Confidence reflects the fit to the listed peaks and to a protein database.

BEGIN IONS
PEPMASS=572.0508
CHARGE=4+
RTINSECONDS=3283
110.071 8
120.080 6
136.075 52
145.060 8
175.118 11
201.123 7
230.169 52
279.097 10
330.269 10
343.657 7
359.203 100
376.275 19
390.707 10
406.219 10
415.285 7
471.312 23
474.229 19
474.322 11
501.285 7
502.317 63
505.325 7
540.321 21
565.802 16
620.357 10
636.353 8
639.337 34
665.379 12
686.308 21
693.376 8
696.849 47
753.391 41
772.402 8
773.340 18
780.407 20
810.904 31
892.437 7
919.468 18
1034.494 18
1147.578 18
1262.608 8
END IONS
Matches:
- SGK[TMT6plex]YDLDFK[TMT6plex]SPDDPSR | 99%
Theoretical neutral mass: 2284.1741 Da | Mass error: -0.0 ppm | Matched intensity: 78% | Bond coverage: 12 of 15 | Protein match: phosphopyruvate hydratase (ENO1, A0ABI8AHC4) | Organism: Felis catus | Precursor neutral mass: 2284.174 Da | Order not shown by the fragments: S1-G2, P11-D12, P14-S15
Peak annotations:
* 175.118 = y1+
* 359.203 = y3+
* 474.229 = y4+
* 686.308 = y6+
* 343.657 = y6++
* 773.340 = y7+
* 565.802 = y8++
* 639.337 = y9++
* 696.849 = y10++
* 753.391 = y11++
* 810.904 = y12++
* 892.437 = y13++
* 145.060 = b2+
* 502.317 = b3+
* 665.379 = b4+
* 780.407 = b5+
* 390.707 = b5++
* 474.322 = a3+
* 279.097 = internal YD
* 415.285 = internal GK[TMT6plex]
* 620.357 = internal DFK[TMT6plex]
* 636.353 = internal K[TMT6plex]YD
* 693.376 = internal GK[TMT6plex]YD
* 120.080 = imm(F)
* 136.075 = imm(Y)
* 230.169 = whole tag

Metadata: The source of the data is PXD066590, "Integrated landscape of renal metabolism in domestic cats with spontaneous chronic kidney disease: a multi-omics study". Species sampled: Felis catus. Experimental condition: material: kidney cortex. The digestion used trypsin. Mass spectrometer used: Orbitrap Fusion Lumos.